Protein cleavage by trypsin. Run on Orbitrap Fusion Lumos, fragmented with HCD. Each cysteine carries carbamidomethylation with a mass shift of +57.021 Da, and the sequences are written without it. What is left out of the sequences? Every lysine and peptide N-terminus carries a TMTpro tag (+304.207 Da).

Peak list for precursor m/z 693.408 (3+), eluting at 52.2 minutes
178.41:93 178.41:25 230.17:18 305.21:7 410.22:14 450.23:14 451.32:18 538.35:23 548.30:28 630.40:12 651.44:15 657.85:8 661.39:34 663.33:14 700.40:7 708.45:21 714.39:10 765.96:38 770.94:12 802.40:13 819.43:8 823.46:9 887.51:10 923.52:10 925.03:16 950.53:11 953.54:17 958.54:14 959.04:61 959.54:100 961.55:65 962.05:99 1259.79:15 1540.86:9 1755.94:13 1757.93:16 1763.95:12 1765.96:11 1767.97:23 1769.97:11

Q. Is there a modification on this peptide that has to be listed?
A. The answer is no.

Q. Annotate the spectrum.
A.
451.32: y1
538.35: y2
651.44: y3
1259.79: y9
630.40: y9^2+
708.45: y10^2+
765.96: y11^2+
548.30: b2
663.33: b3
819.43: b4
410.22: b4^2+
657.85: b9^2+
714.39: b10^2+
1540.86: b11
770.94: b11^2+
802.40: b4-NH3
450.23: b5-NH3^2+
305.21: cleaved tag

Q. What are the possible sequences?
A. {"QDDRPPLTSLLSK": "99%"}

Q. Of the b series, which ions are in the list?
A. b2, b3, b4, b9, b10 and b11.

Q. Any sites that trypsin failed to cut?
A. Count: 0.